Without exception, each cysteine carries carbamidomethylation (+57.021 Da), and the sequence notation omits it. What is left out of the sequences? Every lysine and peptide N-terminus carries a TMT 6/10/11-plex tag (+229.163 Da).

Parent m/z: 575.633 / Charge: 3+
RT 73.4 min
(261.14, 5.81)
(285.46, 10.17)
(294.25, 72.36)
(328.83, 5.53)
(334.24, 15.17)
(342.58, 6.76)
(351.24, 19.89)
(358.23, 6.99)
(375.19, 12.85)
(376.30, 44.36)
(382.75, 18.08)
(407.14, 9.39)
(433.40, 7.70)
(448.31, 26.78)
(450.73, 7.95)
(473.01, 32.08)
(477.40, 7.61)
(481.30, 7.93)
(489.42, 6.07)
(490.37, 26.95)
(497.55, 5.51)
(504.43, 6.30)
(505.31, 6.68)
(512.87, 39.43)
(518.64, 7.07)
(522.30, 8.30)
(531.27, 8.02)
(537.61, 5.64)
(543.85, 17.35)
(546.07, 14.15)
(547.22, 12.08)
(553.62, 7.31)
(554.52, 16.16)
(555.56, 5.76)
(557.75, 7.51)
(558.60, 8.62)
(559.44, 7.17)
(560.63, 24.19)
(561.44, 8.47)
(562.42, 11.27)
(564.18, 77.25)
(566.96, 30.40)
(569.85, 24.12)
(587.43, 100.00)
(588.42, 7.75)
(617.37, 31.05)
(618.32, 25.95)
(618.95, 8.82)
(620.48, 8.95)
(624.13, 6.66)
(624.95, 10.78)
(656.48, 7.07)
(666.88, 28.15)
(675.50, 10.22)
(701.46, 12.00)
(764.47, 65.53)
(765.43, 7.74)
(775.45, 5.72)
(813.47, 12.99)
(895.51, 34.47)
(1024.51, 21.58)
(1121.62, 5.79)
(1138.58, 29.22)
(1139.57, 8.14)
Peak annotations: 376.30: y1 +K, 490.37: y2 +N, 587.43: y3 +P, 294.25: y3^2+, 701.46: y4 +N, 351.24: y4^2+, 481.30: y6^2+ +ME, 358.23: b1 +Q, 617.37: b3 +CV, 764.47: b4 +F, 382.75: b4^2+, 895.51: b5 +M, 448.31: b5^2+, 1024.51: b6 +E, 512.87: b6^2+, 1138.58: b7 +N, 813.47: y5-NH3, 546.07: y7-H2O^2+, 1121.62: b7-NH3, 675.50: b9^2+ or y9-H2O^2+, 588.42: y3 M+1, 765.43: b4 M+1, 1139.57: b7 M+1
Top hit: QCVFMENPNK (99%)
Modifications: only the fixed ones
Intensity explained: 54%
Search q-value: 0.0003
Protein: C2 domain-containing protein 5 (C2CD5, Q86YS7)
Organism: Homo sapiens
Stretches of unproven order: C2-V3

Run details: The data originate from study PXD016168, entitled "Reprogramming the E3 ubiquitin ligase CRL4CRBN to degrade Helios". The sample under study is from Homo sapiens. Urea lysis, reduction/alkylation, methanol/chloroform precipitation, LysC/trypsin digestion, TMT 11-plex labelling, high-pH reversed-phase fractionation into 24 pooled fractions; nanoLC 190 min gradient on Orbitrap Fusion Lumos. Sample conditions: run type: fraction series; strain: Jurkat; material: cells; health: T-cell acute lymphoblastic leukemia cell line; time: 4 hours; tmt channels: vehicle (DMSO) x3, ALV1 1 µM, ALV2 1 µM; fraction: 13. Proteolytic enzyme: trypsin. MS/MS on Orbitrap Fusion Lumos, fragmentation by CID. Fragment tolerance: 0.5 m/z.